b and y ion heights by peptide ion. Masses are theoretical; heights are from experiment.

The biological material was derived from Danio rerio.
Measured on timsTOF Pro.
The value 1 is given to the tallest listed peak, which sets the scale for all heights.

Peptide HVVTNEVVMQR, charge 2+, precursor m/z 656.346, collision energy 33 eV
(237.135,1.00) [b2]
(303.178,0.09) [y2]
(336.203,0.64) [b3]
(434.218,0.25) [y3]
(437.251,0.53) [b4]
(533.286,0.27) [y4]
(551.294,0.78) [b5]
(632.355,0.58) [y5]
(680.336,0.07) [b6]
(761.397,0.52) [y6]
(779.405,0.28) [b7]
(875.440,0.36) [y7]
(878.473,0.17) [b8]
(976.488,0.65) [y8]
(1009.514,0.16) [b9]
(1075.556,0.32) [y9]
(1174.625,0.18) [y10]

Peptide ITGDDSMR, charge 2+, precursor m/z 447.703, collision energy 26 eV
(306.159,0.41) [y2]
(393.191,0.64) [y3]
(508.218,0.51) [y4]
(623.245,0.41) [y5]
(680.267,1.00) [y6]
(781.315,0.98) [y7]

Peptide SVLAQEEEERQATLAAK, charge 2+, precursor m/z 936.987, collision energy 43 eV
(218.150,0.67) [y2]
(289.187,1.00) [y3]
(300.192,0.87) [b3]
(371.229,0.59) [b4]
(402.271,0.75) [y4]
(499.287,0.33) [b5]
(503.319,0.63) [y5]
(574.356,0.42) [y6]
(628.330,0.53) [b6]
(702.414,0.12) [y7]
(757.373,0.33) [b7]
(858.516,0.30) [y8]
(987.558,0.25) [y9]
(1015.458,0.12) [b9]
(1116.601,0.13) [y10]
(1245.643,0.12) [y11]
(1374.686,0.13) [y12]
(1471.702,0.29) [b13]
(1502.745,0.12) [y13]

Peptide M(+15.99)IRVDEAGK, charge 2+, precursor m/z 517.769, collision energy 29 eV
(204.134,1.00) [y2]
(261.127,0.48) [b2]
(275.171,0.23) [y3]
(404.214,0.40) [y4]
(417.228,0.34) [b3]
(519.241,0.29) [y5]
(618.309,0.09) [y6]
(631.323,0.58) [b5]
(760.366,0.23) [b6]
(774.410,0.11) [y7]
(831.403,0.11) [b7]
(888.424,0.12) [b8]

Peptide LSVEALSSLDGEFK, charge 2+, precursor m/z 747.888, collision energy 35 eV
(201.123,0.22) [b2]
(294.181,0.18) [y2]
(300.192,0.35) [b3]
(423.224,0.18) [y3]
(429.234,0.33) [b4]
(480.245,0.56) [y4]
(500.271,0.23) [b5]
(595.272,0.38) [y5]
(613.356,0.25) [b6]
(700.388,0.10) [b7]
(708.356,0.21) [y6]
(787.420,0.11) [b8]
(795.388,1.00) [y7]
(882.420,0.44) [y8]
(900.504,0.04) [b9]
(995.504,0.08) [y9]
(1015.531,0.14) [b10]
(1066.542,0.17) [y10]
(1072.552,0.03) [b11]
(1195.584,0.41) [y11]
(1201.595,0.08) [b12]
(1294.652,0.08) [y12]
(1381.685,0.07) [y13]

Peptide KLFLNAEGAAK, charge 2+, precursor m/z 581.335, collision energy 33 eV
(218.150,0.16) [y2]
(242.186,0.13) [b2]
(289.187,0.22) [y3]
(346.208,0.98) [y4]
(389.255,0.31) [b3]
(475.251,0.44) [y5]
(502.339,0.17) [b4]
(546.288,0.44) [y6]
(616.382,0.16) [b5]
(660.331,0.83) [y7]
(687.419,0.07) [b6]
(773.415,1.00) [y8]
(816.461,0.10) [b7]
(873.483,0.10) [b8]
(920.484,0.40) [y9]
(944.520,0.11) [b9]
(1015.557,0.15) [b10]
(1033.568,0.12) [y10]

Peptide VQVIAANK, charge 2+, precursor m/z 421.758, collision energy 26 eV
(228.134,0.17) [b2]
(261.156,0.27) [y2]
(327.203,0.24) [b3]
(332.193,0.42) [y3]
(403.230,0.93) [y4]
(511.324,0.07) [b5]
(516.314,0.62) [y5]
(615.382,1.00) [y6]
(743.441,0.17) [y7]

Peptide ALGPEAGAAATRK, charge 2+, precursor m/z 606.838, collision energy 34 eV
(242.150,0.15) [b3]
(303.214,0.07) [y2]
(339.203,0.44) [b4]
(404.262,0.24) [y3]
(468.245,1.00) [b5]
(475.299,0.32) [y4]
(539.282,0.37) [b6]
(546.336,0.36) [y5]
(596.304,0.33) [b7]
(617.373,0.17) [y6]
(674.394,0.45) [y7]
(745.432,0.31) [y8]
(874.474,0.27) [y9]
(971.527,0.39) [y10]
(1028.548,0.08) [y11]

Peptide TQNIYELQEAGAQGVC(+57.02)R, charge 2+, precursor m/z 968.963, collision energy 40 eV
(230.114,0.25) [b2]
(335.150,0.38) [y2]
(344.156,0.74) [b3]
(434.218,0.28) [y3]
(457.241,1.00) [b4]
(491.239,0.34) [y4]
(619.298,0.27) [y5]
(620.304,0.24) [b5]
(690.335,0.24) [y6]
(747.357,0.50) [y7]
(749.346,0.30) [b6]
(818.394,0.04) [y8]
(947.436,0.22) [y9]
(1075.495,0.06) [y10]
(1190.569,0.06) [b10]
(1317.622,0.16) [y12]
(1318.627,0.26) [b12]
(1480.685,0.05) [y13]
(1593.769,0.18) [y14]

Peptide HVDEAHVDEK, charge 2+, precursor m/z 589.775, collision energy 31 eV
(237.135,0.14) [b2]
(276.155,0.72) [y2]
(352.162,0.72) [b3]
(391.182,0.59) [y3]
(481.204,0.78) [b4]
(490.251,0.70) [y4]
(552.241,0.99) [b5]
(627.310,1.00) [y5]
(689.300,0.43) [b6]
(698.347,0.38) [y6]
(788.369,0.14) [b7]
(827.389,0.61) [y7]
(903.396,0.55) [b8]
(942.416,0.85) [y8]
(1032.438,0.59) [b9]
(1041.485,0.57) [y9]

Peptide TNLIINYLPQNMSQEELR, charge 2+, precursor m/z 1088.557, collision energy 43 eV
(288.203,0.12) [y2]
(329.182,1.00) [b3]
(417.246,0.08) [y3]
(442.266,0.68) [b4]
(546.288,0.14) [y4]
(555.350,0.50) [b5]
(669.393,0.70) [b6]
(674.347,0.36) [y5]
(761.379,0.50) [y6]
(832.456,0.52) [b7]
(892.419,0.78) [y7]
(945.540,0.86) [b8]
(1006.462,0.25) [y8]
(1134.521,0.17) [y9]
(1170.652,0.22) [b10]
(1231.574,0.88) [y10]
(1344.658,0.08) [y11]

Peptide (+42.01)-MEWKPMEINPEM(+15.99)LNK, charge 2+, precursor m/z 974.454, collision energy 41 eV
(261.156,0.30) [y2]
(489.180,0.45) [b3]
(617.275,0.41) [b4]
(714.328,0.33) [b5]
(747.371,0.55) [y6]
(861.413,0.56) [y7]
(974.411,1.00) [b7]
(974.498,0.83) [y8]
(1201.538,0.16) [b9]
(1331.633,0.16) [y11]
(1459.728,0.36) [y12]